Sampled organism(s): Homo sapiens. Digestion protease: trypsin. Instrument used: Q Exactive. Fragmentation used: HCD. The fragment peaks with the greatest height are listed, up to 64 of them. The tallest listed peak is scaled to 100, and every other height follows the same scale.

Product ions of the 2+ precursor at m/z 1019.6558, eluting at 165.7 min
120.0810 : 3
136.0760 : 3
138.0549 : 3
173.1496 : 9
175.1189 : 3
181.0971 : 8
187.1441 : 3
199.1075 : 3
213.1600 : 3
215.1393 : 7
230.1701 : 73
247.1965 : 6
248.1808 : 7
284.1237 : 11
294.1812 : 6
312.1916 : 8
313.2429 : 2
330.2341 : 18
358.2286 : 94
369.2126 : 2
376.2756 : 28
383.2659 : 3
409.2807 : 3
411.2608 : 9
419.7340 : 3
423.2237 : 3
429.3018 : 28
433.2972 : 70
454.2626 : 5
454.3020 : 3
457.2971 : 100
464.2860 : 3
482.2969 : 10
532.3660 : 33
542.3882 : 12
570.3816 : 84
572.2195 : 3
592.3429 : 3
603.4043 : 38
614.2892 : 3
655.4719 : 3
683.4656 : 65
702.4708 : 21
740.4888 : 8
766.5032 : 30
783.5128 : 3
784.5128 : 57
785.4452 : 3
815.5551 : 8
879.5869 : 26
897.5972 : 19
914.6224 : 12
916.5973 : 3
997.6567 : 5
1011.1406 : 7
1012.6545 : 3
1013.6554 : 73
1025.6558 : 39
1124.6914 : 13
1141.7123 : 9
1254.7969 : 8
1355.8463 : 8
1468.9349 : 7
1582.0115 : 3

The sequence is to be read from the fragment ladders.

The uncharged mass of the precursor at m/z 1019.6558 (2+) is 2037.297 Da.

Starting from water plus a proton (19.018), the y series reads from the C-terminus:
y1 376.2756: +357.2578 = K(+229.16)
y2 433.2972: +57.0216 = G
y3 532.3660: +99.0688 = V
y4 603.4043: +71.0383 = A
y5 702.4708: +99.0665 = V
y6 815.5551: +113.0843 = L/I
y7 916.5973: +101.0422 = T
y8 1013.6554: +97.0581 = P
y9 1141.7123: +128.0569 = Q
y10 1254.7969: +113.0846 = L/I
y11 1355.8463: +101.0494 = T
y12 1468.9349: +113.0886 = L/I
y13 1582.0115: +113.0766 = L/I
Step from the final y ion to the whole peptide (MH+): 456.29 = a gap that may be A + R, or L/I + N, or Q + V, after taking off the terminal +229.16 (this step gives no order)

Take a proton (1.007) as the start and read the b series from the N-terminus:
b1 358.2286: +357.2213 = Q with the terminal +229.16
b2 457.2971: +99.0685 = V
b3 570.3816: +113.0845 = L/I
b4 683.4656: +113.0840 = L/I
b5 784.5128: +101.0472 = T
b6 897.5972: +113.0844 = L/I
b7 1025.6558: +128.0586 = Q

Match: [TMT6plex]-QVILTLQPTLVAVGK[TMT6plex], calculated mass 2037.297 Da. Note that the steps do not separate L from I.

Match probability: 99%
Annotation: y1 +K[TMT6plex] = 376.2756 | y2 +G = 433.2972 | y3 +V = 532.3660 | y4 +A = 603.4043 | y5 +V = 702.4708 | y6 +L = 815.5551 | y7 +T = 916.5973 | y8 +P = 1013.6554 | y9 +Q = 1141.7123 | y10 +L = 1254.7969 | y11 +T = 1355.8463 | y12 +L = 1468.9349 | y13 +I = 1582.0115 | b1 +[TMT6plex]-Q = 358.2286 | b2 +V = 457.2971 | b3 +I = 570.3816 | b4 +L = 683.4656 | b5 +T = 784.5128 | b6 +L = 897.5972 | b7 +Q = 1025.6558 | y9-NH3 = 1124.6914 | b5-H2O = 766.5032 | b6-H2O = 879.5869 | a1 = 330.2341 | a2 = 429.3018 | a3 = 542.3882 | a4 = 655.4719 | a7 = 997.6567 | p-NH3++ = 1011.1406 | PT-H2O internal = 181.0971 | LT-CO internal = 187.1441 | PT internal = 199.1075 | VI internal = 213.1600 | LT internal = 215.1393 | PTL-H2O internal = 294.1812 | PTL internal = 312.1916 | LVAV internal = 383.2659 | PTLV internal = 411.2608 | PTLVA internal = 482.2969 | cleaved tag = 230.1701